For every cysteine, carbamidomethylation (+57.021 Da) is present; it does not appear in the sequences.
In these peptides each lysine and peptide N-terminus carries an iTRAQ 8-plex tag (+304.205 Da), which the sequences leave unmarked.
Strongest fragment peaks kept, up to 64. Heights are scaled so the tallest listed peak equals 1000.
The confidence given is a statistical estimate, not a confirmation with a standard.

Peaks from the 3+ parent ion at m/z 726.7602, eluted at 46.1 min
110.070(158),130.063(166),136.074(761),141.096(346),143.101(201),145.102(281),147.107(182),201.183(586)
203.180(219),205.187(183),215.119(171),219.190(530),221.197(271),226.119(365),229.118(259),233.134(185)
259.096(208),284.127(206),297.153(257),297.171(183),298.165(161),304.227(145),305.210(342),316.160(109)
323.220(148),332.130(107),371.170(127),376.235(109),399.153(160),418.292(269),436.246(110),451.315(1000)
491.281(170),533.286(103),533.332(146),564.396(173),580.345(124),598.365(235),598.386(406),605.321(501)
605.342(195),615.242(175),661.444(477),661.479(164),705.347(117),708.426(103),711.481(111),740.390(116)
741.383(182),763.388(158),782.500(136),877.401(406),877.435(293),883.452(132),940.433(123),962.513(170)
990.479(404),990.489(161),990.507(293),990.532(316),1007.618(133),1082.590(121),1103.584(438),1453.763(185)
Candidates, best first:
  LN(deam)DDNLLLSTLPLK - 0.80
  LNDDN(deam)LLLSTLPLK - 0.15
Neutral mass: 2177.259 Da
Marked peaks for the first candidate: y1 at 451.315, y3 at 661.444, b7 at 1103.584, intact tag at 305.210, b6 at 990.507, b5 at 877.435, b1 at 418.292, y2 at 564.396, b4 at 763.388, b2 at 533.332

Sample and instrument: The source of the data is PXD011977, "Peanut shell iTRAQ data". organism=Arachis hypogaea. Recorded for this sample: run type: fraction series; material: shell; extract: high-pH reversed-phase peptide fraction; itraq channels: mixed treatment conditions. Proteolytic enzyme: trypsin. The mass spectrometer was TripleTOF 5600.